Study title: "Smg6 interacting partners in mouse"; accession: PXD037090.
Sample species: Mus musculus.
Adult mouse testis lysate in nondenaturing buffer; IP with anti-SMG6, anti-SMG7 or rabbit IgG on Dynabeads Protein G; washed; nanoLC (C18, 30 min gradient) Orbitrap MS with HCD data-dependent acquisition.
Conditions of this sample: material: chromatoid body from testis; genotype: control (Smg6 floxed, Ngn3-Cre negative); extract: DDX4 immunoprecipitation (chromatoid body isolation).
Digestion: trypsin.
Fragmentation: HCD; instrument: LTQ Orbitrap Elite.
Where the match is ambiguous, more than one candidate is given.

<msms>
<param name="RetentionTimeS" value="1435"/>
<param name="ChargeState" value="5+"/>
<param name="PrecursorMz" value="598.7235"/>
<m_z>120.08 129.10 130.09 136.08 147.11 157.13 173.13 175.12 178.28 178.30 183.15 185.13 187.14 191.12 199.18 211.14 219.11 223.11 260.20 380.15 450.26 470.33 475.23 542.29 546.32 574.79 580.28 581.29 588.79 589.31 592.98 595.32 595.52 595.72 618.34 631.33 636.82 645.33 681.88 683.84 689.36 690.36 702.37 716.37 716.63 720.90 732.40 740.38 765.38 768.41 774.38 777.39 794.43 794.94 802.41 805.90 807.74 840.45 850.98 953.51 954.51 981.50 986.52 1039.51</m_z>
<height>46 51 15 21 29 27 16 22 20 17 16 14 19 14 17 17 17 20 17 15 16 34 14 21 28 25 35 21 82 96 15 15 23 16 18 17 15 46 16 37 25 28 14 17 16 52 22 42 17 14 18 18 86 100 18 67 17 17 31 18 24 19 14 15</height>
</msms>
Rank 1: KTELEDHSVHLLFSANRWEQVPLIK (prob. 90%)
Monoisotopic mass: 2988.5821 Da | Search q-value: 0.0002 | Protein's organism: Mus musculus | Measured neutral mass: 2988.581 Da | Order taken from the database: T2-V9, S14-Q20
Peaks accounted for:
120.08	imm F
129.10	y1-H2O+
130.09	y1-NH3+
147.11	y1+
187.14	y3++
260.20	y2+
470.33	y4+
580.28	b10-NH3++
588.79	b10++
595.32	parent-NH3^5
595.52	parent-NH3^5 isotope
595.72	parent-NH3^5 2nd isotope
636.82	b11-NH3++
645.33	b11++
720.90	y12++
794.43	y13++
794.94	y13++ isotope
807.74	b20+++
850.98	y14++
954.51	y24+++
1039.51	b9+